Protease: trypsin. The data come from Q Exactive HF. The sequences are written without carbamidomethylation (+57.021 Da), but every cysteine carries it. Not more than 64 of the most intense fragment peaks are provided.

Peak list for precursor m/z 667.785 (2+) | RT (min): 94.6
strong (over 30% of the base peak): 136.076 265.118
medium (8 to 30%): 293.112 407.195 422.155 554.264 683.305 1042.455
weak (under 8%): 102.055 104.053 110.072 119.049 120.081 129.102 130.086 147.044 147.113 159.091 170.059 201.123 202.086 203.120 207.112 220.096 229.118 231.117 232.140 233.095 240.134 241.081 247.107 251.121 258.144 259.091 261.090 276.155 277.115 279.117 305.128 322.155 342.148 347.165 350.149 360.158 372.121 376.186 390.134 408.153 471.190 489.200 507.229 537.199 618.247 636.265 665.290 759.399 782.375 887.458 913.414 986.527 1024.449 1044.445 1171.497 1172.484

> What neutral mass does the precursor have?
1333.555 Da; that is (m/z − 1.00728) times 2.

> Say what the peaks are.
102.055 -> imm(E), 104.053 -> imm(M), 120.081 -> imm(F), 129.102 -> y1-H2O, 130.086 -> y1-NH3, 136.076 -> imm(Y), 147.113 -> y1, 201.123 -> int. VE-CO, 203.120 -> int. MV-CO, 229.118 -> int. VE, 231.117 -> int. MV, 233.095 -> int. EM-CO, 241.081 -> int. EE-H2O, 251.121 -> int. FM-CO, 258.144 -> y2-H2O, 259.091 -> int. EE, 261.090 -> int. EM, 265.118 -> a2, 276.155 -> y2, 279.117 -> int. FM, 293.112 -> b2, 342.148 -> int. EMV-H2O, 360.158 -> int. EMV, 372.121 -> int. EEM-H2O, 376.186 -> int. VEF, 390.134 -> int. EEM, 407.195 -> y3, 422.155 -> b3, 489.200 -> int. EEMV, 507.229 -> int. MVEF, 537.199 -> int. EFME, 554.264 -> y4, 665.290 -> y5-H2O, 683.305 -> y5, 782.375 -> y6, 913.414 -> y7, 1024.449 -> y8-H2O, 1042.455 -> y8, 1171.497 -> y9

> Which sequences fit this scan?
- YEEMVEFMEK (0.99)